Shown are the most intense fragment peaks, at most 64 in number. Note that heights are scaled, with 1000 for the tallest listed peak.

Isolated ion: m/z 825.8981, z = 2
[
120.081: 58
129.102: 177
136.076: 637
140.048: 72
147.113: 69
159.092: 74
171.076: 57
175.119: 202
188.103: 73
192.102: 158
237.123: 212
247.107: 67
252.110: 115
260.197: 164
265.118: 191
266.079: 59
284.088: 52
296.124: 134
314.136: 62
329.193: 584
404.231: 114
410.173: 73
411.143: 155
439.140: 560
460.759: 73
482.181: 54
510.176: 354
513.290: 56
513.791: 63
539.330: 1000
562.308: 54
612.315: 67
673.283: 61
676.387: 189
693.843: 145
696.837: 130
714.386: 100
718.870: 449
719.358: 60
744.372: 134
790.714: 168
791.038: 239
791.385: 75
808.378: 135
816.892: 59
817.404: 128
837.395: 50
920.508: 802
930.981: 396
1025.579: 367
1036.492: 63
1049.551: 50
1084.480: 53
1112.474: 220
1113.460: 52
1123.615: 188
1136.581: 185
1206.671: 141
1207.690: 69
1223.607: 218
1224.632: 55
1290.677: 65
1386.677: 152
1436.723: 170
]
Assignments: y1 +R 175.119; y3 +PG 329.193; y5 +PL 539.330; y6 +H 676.387; y8 +PF 920.508; y8++ 460.759; y9 +E 1049.551; y10 +S 1136.581; y11 +S 1223.607; y11++ 612.315; y12 +Y 1386.677; y12++ 693.843; y13++ +T 744.372; b2 +YT 265.118; b9 1112.474; b2-H2O 247.107; b3-H2O 410.173; a2 237.123; precursor-H2O++ 816.892; int SEP-H2O 296.124; int SEP 314.136; F immonium 120.081; Y immonium 136.076
Leading candidate: YTYSSEPFHPLPGR (confidence 0.99)
Mods: none; Calculated monoisotopic mass: 1649.7838 Da; Precursor mass error: -1.3 ppm; Explained intensity: 49%; Cleavages seen: 10 of 13; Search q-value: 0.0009; Protein: Uncharacterized protein (NEMVEDRAFT_v1g237598, A7SYK6); Species: Nematostella vectensis; Measured neutral mass: 1649.782 Da; Termini: one end was not made by the enzyme; Stretches of unproven order: P7-F8, P10-L11, P12-G13

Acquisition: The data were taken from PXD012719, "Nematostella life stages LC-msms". The sample was prepared from Nematostella vectensis. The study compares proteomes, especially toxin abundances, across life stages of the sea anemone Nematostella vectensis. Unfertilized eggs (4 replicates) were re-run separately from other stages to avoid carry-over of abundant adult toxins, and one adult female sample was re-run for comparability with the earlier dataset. Peptides were produced with trypsin as the protease. Recorded with HCD fragmentation (instrument: Q Exactive).